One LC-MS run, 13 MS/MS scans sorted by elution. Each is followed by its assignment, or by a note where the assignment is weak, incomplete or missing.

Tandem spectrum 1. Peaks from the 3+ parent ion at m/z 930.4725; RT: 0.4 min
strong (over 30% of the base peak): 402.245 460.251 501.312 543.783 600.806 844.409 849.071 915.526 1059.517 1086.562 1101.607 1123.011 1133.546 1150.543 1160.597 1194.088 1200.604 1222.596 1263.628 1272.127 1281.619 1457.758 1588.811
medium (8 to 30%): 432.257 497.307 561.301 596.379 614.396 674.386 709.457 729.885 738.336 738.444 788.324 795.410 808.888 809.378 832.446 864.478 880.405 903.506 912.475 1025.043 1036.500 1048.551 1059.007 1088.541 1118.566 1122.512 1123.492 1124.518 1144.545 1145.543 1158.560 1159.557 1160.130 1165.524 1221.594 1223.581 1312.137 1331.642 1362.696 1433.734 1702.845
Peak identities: 402.245 = y4, 501.312 = y5 +V, 614.396 = y6 +I, 1086.562 = y10, 543.783 = y10++, 1200.604 = y11 +N, 600.806 = y11++, 1331.642 = y12 +M, 808.888 = y15++ +DGL, 844.409 = y16++ +A, 1281.619 = y23++, 915.526 = b8, 1101.607 = b9 +W, 1457.758 = b13, 1588.811 = b14 +M, 1702.845 = b15 +N, 1124.518 = y20-NH3++
Candidates, best first:
* LLPSLYDLWADGLMNPDMEIVGVAR via the M+1 peak, 90%

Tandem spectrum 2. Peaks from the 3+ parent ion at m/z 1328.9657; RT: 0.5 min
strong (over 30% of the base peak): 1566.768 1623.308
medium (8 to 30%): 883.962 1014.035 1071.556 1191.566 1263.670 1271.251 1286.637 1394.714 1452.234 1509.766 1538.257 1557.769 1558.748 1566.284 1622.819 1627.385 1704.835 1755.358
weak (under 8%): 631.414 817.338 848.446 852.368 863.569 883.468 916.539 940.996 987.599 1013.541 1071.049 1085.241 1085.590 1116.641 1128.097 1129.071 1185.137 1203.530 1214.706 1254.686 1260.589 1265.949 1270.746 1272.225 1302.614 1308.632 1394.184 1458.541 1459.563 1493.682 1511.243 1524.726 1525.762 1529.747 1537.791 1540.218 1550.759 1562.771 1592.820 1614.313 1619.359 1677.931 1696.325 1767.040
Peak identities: 631.414 = y5, 916.539 = y8 +GID, 987.599 = y9 +A, 1116.641 = y10 +E, 848.446 = y15++, 883.962 = y16++ +A, 1014.035 = y18++ +FI, 1071.556 = y19++ +D, 1128.097 = y20++ +I, 1263.670 = y23++ +SAL, 1394.714 = y25++ +FD, 1452.234 = y26++ +D, 1509.766 = y27++ +D, 1538.257 = y28++ +G, 1566.768 = y29++ +G, 1623.308 = y30++ +L, 1704.835 = y31++ +Y, 1755.358 = y32++ +T, 1265.949 = y35+++ +NGD, 852.368 = b8, 1458.541 = b14, 1254.686 = y23-H2O++, 1529.747 = y28-NH3++, 1557.769 = y29-H2O++, 1614.313 = y30-H2O++, 1696.325 = y31-NH3++
Candidates, best first:
* STNGDTYLGGDDFDSALIDFIASSYLQ[Deamidated]EAGIDLKKDK via the M+1 peak, 75%
* STN[Deamidated]GDTYLGGDDFDSALIDFIASSYLQ[Deamidated]EAGIDLKKDK, 10%
The extra dalton could be deamidation or an isotope peak.

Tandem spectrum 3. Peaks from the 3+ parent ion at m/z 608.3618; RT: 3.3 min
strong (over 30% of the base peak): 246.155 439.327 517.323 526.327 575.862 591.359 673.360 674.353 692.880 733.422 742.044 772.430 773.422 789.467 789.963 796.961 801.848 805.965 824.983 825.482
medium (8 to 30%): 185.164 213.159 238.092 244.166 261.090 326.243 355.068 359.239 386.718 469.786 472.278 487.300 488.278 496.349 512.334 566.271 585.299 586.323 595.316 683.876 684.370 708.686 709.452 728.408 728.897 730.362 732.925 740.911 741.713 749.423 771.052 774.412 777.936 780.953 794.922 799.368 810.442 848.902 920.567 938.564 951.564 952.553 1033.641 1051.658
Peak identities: 246.155 = y2 +AR, 359.239 = y3 +L, 488.278 = y4 +Q[Deamidated], 673.360 = y6 +AN, 772.430 = y7 +V, 386.718 = y7++, 692.880 = y15++, 749.423 = y16++ +L, 805.965 = y17++ +I, 213.159 = b2 +IV, 326.243 = b3 +I, 439.327 = b4 +L, 496.349 = b5 +G, 709.452 = b8 +GGV, 938.564 = b11 +AGT, 1051.658 = b12 +I, 585.299 = y5-NH3, 683.876 = y15-H2O++, 684.370 = y15-NH3++, 740.911 = y16-NH3++, 796.961 = y17-H2O++, 1033.641 = b12-H2O, 185.164 = a2
Candidates, best first:
* IVILGGGVAGTIVANQ[Deamidated]LAR, 85%
* IVILGGGVAGTIVAN[Deamidated]QLAR, 10%
Localization is not certain.

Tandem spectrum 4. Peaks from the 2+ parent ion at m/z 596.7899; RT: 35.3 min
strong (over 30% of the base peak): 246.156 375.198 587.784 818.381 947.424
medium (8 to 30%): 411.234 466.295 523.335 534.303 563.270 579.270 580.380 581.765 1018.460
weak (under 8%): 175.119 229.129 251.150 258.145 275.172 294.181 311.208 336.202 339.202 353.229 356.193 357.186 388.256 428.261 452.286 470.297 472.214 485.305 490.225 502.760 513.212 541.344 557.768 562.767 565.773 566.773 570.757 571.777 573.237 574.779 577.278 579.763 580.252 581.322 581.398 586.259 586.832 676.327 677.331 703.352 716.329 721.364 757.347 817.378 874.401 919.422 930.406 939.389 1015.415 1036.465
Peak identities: 175.119 = y1 +R, 246.156 = y2 +A, 375.198 = y3 +E, 490.225 = y4 +N[Deamidated], 502.760 = y9++, 703.352 = b7, 818.381 = b8 +N[Deamidated], 947.424 = b9 +E, 1018.460 = b10 +A, 229.129 = y2-NH3, 357.186 = y3-H2O, 472.214 = y4-H2O, 716.329 = y6-NH3, 817.378 = y7-NH3, 874.401 = y8-NH3, 930.406 = b9-NH3, 919.422 = a9, 587.784 = prec-H2O++
Candidates, best first:
* MGLGTSRN[Deamidated]EAR, 99%

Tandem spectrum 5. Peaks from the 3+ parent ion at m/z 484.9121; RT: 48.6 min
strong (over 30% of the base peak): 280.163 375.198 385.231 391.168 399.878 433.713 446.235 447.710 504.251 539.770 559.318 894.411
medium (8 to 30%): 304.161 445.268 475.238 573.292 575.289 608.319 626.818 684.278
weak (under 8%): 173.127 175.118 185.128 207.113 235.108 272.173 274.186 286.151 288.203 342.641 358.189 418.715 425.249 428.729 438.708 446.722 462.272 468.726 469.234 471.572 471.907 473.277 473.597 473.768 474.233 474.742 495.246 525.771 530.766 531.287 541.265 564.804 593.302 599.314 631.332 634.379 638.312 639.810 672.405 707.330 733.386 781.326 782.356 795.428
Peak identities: 175.118 = y1 +R, 304.161 = y2 +Q[Deamidated], 375.198 = y3 +A, 446.235 = y4 +A, 559.318 = y5 +I, 280.163 = y5++, 672.405 = y6 +I, 385.231 = y7++ +P, 684.278 = b7, 342.641 = b7++, 781.326 = b8 +P, 391.168 = b8++, 894.411 = b9 +I, 447.710 = b9++, 504.251 = b10++ +I, 539.770 = b11++ +A, 575.289 = b12++ +A, 639.810 = b13++ +Q[Deamidated], 286.151 = y2-H2O, 438.708 = b9-H2O++, 495.246 = b10-H2O++, 530.766 = b11-H2O++, 185.128 = int(IA)
Candidates, best first:
* TAHAACQ[Deamidated]PIIAAQ[Deamidated]R, 95%

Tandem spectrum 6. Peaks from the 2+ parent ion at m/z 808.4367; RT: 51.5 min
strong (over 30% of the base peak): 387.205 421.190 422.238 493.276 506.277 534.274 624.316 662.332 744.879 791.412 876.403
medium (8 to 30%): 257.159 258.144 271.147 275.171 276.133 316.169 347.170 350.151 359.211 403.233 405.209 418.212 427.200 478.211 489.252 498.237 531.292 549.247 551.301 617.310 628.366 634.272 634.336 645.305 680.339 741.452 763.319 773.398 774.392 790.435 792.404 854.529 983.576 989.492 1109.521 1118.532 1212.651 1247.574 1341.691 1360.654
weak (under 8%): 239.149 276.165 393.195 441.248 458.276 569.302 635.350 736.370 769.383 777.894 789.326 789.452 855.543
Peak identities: 276.165 = y2 +TR, 405.209 = y3 +E, 634.272 = y5 +ND, 763.319 = y6 +Q[Deamidated], 876.403 = y7 +I, 989.492 = y8 +I, 1118.532 = y9 +E, 680.339 = y11++ +LQ, 387.205 = y3-H2O, 662.332 = b11-NH3++
Candidates, best first:
* KKLQEIIQ[Deamidated]NDETR, 95%

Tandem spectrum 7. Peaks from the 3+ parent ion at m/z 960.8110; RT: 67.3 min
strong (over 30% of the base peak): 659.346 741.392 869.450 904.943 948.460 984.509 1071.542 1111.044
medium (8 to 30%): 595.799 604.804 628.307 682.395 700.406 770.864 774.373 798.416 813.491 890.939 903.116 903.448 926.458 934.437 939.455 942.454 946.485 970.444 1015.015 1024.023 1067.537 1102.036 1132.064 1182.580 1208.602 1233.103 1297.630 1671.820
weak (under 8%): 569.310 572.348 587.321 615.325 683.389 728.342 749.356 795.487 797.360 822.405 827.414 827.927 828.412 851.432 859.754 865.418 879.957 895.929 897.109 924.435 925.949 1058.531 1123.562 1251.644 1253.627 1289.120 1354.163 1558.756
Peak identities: 659.346 = y6, 774.373 = y7 +D, 984.509 = y9 +PL, 1071.542 = y10 +S, 1208.602 = y11 +H, 604.804 = y11++, 1024.023 = y18++, 1067.537 = y19++ +S, 1132.064 = y20++ +E, 1182.580 = y21++ +T, 1233.103 = y22++ +T, 1297.630 = y23++ +E, 865.418 = y23+++, 1354.163 = y24++ +L, 903.116 = y24+++, 970.444 = b9, 1671.820 = b15, 904.943 = b16++ +H, 948.460 = b17++ +S, 1111.044 = b20++ +PLD, 869.450 = y8-H2O, 595.799 = y11-H2O++, 946.485 = y17-H2O++, 1015.015 = y18-H2O++, 1058.531 = y19-H2O++, 1289.120 = y23-NH3++, 728.342 = b7-H2O, 770.864 = b14-H2O++, 827.414 = b15-H2O++, 939.455 = b17-H2O++, 1102.036 = b20-H2O++, 942.454 = a9, 903.448 = y24+++ isotope
Candidates, best first:
* TALETTESHPLNYTIHSPLDGQVAER via the M+1 peak, 99%

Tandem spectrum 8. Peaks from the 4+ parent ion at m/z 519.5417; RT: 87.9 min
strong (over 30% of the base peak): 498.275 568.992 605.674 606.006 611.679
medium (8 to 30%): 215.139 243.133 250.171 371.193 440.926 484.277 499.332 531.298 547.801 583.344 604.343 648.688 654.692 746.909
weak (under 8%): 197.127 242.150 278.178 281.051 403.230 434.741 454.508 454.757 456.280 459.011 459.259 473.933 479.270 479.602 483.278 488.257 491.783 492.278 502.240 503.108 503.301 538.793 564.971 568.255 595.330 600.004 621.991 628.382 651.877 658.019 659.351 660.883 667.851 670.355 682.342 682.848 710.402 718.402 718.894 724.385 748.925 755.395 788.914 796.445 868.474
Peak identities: 499.332 = y4, 250.171 = y4++, 628.382 = y5 +E, 483.278 = y8++ +HSL, 547.801 = y9++ +Q[Deamidated], 604.343 = y10++ +I, 403.230 = y10+++, 660.883 = y11++ +L, 440.926 = y11+++, 718.402 = y12++ +D, 479.270 = y12+++, 746.909 = y13++ +G, 498.275 = y13+++, 796.445 = y14++ +V, 531.298 = y14+++, 568.992 = y15+++ +L, 611.679 = y16+++ +Q, 459.011 = y16++++, 654.692 = y17+++ +E, 243.133 = b2 +LE, 371.193 = b3 +Q, 484.277 = b4 +L, 583.344 = b5 +V, 755.395 = b7 +GD, 868.474 = b8 +L, 667.851 = b12++, 788.914 = b14++ +LE, 538.793 = y9-H2O++, 651.877 = y11-H2O++, 215.139 = a2, 456.280 = a4, 197.127 = int(PV), 242.150 = int(QL), 459.259 = y16++++ isotope
Candidates, best first:
* LEQLVGDLIQ[Deamidated]HSLEPVRK, 98%

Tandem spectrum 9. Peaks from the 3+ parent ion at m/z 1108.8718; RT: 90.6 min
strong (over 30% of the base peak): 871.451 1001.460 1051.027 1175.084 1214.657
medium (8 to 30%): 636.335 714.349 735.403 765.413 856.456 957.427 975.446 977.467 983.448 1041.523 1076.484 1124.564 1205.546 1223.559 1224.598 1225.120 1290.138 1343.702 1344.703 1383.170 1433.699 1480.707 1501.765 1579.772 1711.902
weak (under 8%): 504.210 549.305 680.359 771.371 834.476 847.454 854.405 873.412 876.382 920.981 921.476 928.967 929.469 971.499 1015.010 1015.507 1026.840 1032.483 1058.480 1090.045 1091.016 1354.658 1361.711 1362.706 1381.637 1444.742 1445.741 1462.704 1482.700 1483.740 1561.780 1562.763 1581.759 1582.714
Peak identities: 680.359 = y12++, 765.413 = y14++ +AV, 871.451 = y16++ +PD, 928.967 = y17++ +D, 1051.027 = y19++ +PF, 1124.564 = y20++ +F, 1175.084 = y21++ +T, 1290.138 = y23++ +MV, 1383.170 = y25++ +GE, 1433.699 = y26++ +T, 876.382 = b8, 975.446 = b9 +V, 1076.484 = b10 +T, 1223.559 = b11 +F, 1582.714 = b14 +PFD, 957.427 = b9-H2O, 1058.480 = b10-H2O, 1205.546 = b11-H2O, 929.469 = y17++ isotope
Candidates, best first:
* LDTQTGEMVTFPFDPDAVRPQSFQISPSGR via the M+1 peak, 90%

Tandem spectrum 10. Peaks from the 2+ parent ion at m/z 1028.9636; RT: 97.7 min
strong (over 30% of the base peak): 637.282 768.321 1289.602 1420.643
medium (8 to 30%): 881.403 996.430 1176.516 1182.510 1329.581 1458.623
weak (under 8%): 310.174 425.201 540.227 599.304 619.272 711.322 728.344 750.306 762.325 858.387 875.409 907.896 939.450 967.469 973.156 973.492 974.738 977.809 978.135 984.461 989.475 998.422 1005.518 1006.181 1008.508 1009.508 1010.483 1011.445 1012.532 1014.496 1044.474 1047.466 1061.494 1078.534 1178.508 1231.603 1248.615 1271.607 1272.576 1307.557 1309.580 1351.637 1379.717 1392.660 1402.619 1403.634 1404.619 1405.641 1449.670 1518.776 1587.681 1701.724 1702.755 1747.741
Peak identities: 310.174 = y2 +YK, 425.201 = y3 +D, 540.227 = y4 +D, 637.282 = y5 +P, 768.321 = y6 +M, 881.403 = y7 +I, 996.430 = y8 +D, 1182.510 = y9 +W, 1329.581 = y10 +F, 1458.623 = y11 +E, 1587.681 = y12 +E, 1701.724 = y13 +N, 907.896 = y14++ +I, 599.304 = b5, 728.344 = b6 +E, 875.409 = b7 +F, 1061.494 = b8 +W, 1176.516 = b9 +D, 1289.602 = b10 +I, 1420.643 = b11 +M, 1747.741 = b14 +PDD, 619.272 = y5-H2O, 750.306 = y6-H2O, 711.322 = b6-NH3, 858.387 = b7-NH3, 1044.474 = b8-NH3, 1272.576 = b10-NH3, 1402.619 = b11-H2O
Candidates, best first:
* IQ[Deamidated]INEEFWDIMPDDYK, 95%

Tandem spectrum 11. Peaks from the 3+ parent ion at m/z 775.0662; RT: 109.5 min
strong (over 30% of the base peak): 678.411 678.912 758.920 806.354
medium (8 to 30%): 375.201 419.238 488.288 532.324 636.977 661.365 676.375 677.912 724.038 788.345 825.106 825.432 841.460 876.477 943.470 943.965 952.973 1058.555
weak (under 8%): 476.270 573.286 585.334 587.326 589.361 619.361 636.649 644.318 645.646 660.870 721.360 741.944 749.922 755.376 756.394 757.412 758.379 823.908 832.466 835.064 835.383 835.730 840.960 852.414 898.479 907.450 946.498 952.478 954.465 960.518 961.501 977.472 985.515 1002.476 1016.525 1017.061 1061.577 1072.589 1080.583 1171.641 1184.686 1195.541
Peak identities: 419.238 = y3 +PFR, 532.324 = y4 +L, 619.361 = y5 +S, 676.375 = y6 +G, 832.466 = y8 +GV, 587.326 = y11++ +PIM, 758.920 = y14++ +PVF, 806.354 = b7, 1002.476 = b9 +PV, 788.345 = b7-H2O
Candidates, best first:
* FEEETGIPVFPIMGVGSLPFR via the M+1 peak, 90%

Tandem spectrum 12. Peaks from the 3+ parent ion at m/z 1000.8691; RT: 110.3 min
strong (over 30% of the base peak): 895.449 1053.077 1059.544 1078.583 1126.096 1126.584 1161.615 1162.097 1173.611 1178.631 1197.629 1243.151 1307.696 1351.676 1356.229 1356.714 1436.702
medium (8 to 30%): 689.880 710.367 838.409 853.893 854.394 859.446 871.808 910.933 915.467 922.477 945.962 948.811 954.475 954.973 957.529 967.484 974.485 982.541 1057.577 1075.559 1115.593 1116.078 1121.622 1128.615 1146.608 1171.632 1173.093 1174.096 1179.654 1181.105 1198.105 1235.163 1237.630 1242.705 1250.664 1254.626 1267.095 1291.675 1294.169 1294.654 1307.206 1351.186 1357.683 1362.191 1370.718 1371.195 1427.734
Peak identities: 710.367 = y6, 895.449 = y8 +GQ, 1121.622 = y10 +LL, 1250.664 = y11 +E, 689.880 = y12++ +K, 1078.583 = y19++, 1178.631 = y21++ +TV, 1243.151 = y22++ +Q[Deamidated], 1307.206 = y23++ +K, 957.529 = b9, 1053.077 = b19++, 1370.718 = b25++, 1362.191 = b25-NH3++
Candidates, best first:
* GTVEKQ[Deamidated]TVITLTSFDKELLGQFSSEIK via the M+1 peak, 70%
* GTVEKQTVITLTSFDKELLGQFSSEIK via the M+2 peak, 15%
The extra dalton could be deamidation or an isotope peak.

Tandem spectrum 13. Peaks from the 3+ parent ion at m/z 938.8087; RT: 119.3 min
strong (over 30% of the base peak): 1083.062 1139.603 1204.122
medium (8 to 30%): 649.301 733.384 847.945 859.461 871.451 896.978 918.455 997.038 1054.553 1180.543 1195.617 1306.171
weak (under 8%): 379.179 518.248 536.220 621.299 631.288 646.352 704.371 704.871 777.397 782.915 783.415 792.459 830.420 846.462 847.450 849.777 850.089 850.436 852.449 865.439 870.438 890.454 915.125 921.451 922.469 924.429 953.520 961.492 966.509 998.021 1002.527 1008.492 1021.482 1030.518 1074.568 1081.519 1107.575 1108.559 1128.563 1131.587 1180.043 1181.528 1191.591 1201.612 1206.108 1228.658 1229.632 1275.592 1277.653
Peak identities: 859.461 = y7, 782.915 = y13++, 847.450 = y14++ +E, 896.978 = y15++ +V, 953.520 = y16++ +L, 997.038 = y17++ +S, 1054.553 = y18++ +D, 1139.603 = y20++ +IG, 1204.122 = y21++ +E, 1277.653 = y22++ +F, 1306.171 = y23++ +G, 536.220 = b5, 649.301 = b6 +I, 1021.482 = b10, 921.451 = b17++, 1083.062 = b20++ +IPL, 1195.617 = y21-NH3++, 631.288 = b6-H2O, 783.415 = y13++ isotope, 847.945 = y14++ isotope
Candidates, best first:
* AMGFEIGDSLVEDNLLHIPLEMLEK via the M+1 peak, 99%

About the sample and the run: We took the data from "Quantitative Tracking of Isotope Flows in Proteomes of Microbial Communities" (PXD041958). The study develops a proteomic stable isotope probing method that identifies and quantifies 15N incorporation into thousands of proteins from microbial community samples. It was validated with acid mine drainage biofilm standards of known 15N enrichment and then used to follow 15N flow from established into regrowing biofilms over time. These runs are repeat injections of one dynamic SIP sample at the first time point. Conditions of this sample: organism: acid mine drainage microbial community; material: biofilm; time: time point 0; setting: laboratory bioreactor, 40 °C, aerobic. Digestion: trypsin. Which instrument and fragmentation? LTQ Orbitrap Velos and CID.